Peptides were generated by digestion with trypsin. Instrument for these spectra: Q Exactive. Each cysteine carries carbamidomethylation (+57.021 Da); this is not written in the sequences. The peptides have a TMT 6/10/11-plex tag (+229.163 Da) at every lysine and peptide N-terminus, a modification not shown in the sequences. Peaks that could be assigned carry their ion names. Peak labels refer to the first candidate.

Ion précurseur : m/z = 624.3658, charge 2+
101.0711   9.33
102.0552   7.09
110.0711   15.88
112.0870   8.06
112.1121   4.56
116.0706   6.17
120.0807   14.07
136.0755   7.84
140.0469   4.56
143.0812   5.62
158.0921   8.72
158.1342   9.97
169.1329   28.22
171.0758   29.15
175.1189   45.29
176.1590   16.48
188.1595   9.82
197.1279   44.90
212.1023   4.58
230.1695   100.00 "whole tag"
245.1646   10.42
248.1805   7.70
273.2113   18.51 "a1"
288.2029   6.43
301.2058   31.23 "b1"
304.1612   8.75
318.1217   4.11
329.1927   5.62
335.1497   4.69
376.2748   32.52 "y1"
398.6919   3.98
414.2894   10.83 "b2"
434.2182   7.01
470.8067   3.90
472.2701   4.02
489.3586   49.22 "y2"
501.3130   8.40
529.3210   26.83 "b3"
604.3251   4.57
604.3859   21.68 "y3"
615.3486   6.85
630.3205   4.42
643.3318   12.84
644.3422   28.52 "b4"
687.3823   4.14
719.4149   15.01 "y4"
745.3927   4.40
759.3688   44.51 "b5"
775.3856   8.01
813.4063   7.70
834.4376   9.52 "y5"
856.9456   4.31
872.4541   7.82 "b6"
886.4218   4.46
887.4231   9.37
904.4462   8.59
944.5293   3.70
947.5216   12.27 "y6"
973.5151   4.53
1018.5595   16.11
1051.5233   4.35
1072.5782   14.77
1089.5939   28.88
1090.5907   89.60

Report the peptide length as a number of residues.
The peptide is 7 residues long.

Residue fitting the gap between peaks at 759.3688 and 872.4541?
Gap 113.0853: leucine or isoleucine (L/I), residue mass 113.0841.

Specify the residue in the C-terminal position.
Lysine, i.e. K.

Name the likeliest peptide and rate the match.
{"ALDDDLK": "95%", "AIDDDIK": "5%"}
The I/L forms fit the peaks equally well.

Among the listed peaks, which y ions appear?
y1, y2, y3, y4, y5 and y6.

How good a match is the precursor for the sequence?
The deviation from the calculated m/z of 624.3660 is -0.3 ppm.